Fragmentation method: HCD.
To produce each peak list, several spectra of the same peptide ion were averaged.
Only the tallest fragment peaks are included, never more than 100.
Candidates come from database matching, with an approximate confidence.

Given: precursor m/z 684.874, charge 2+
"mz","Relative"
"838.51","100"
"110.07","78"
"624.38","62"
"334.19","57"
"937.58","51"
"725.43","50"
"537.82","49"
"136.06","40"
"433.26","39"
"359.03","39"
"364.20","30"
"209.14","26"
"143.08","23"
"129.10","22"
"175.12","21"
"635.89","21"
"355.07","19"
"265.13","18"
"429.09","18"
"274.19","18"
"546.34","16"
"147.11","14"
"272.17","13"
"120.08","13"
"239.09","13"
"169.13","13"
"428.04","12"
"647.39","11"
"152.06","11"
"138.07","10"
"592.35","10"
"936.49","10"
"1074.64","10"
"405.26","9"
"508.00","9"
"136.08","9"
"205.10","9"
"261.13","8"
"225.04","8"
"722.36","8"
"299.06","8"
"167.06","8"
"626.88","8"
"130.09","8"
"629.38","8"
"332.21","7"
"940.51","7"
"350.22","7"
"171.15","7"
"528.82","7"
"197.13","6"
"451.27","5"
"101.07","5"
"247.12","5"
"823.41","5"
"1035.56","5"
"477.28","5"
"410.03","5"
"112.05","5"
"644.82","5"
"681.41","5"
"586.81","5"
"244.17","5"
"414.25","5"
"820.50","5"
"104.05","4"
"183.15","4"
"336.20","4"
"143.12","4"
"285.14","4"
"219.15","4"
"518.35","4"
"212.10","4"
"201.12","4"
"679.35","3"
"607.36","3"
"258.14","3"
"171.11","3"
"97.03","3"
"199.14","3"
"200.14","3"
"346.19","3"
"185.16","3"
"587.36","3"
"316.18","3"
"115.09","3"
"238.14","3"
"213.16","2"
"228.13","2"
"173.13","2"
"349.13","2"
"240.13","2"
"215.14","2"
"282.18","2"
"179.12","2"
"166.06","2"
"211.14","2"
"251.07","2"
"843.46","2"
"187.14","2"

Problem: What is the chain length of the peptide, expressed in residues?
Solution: Length: 12 residues.

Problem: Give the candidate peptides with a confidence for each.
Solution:
1. PVHVLTPIAS[Phospho]VR, probability 99%

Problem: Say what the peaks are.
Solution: 175.12 = y1, 274.19 = y2, 722.36 = y6, 823.41 = y7, 936.49 = y8, 1035.56 = y9, 586.81 = y10(2+), 197.13 = b2, 334.19 = b3, 433.26 = b4, 546.34 = b5, 647.39 = b6, 414.25 = y4-H3PO4, 624.38 = y6-H3PO4, 725.43 = y7-H3PO4, 838.51 = y8-H3PO4, 937.58 = y9-H3PO4, 1074.64 = y10-H3PO4, 537.82 = y10-H3PO4(2+), 587.36 = y11-H3PO4(2+), 179.12 = b2-H2O, 316.18 = b3-H2O, 629.38 = b6-H2O, 169.13 = a2, 405.26 = a4, 518.35 = a5, 635.89 = precursor-H3PO4(2+), 183.15 = internal-PI-CO, 185.16 = internal-VL-CO, 187.14 = internal-LT-CO, 211.14 = internal-PI, 213.16 = internal-VL, 215.14 = internal-LT, 282.18 = internal-PIA, 336.20 = internal-VHV, 350.22 = internal-HVL, 451.27 = internal-HVLT, 110.07 = imm(H)

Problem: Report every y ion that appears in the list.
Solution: y1, y2, y6, y7, y8, y9 and y10.

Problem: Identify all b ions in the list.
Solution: b2, b3, b4, b5 and b6.

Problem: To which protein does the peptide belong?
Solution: NADP-dependent malic enzyme (maeB, P76558), residues 730 to 741.

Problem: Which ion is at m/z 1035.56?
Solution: Peak at m/z 1035.56, assigned y9: the last 9 residues (VLTPIASVR), charge 1+.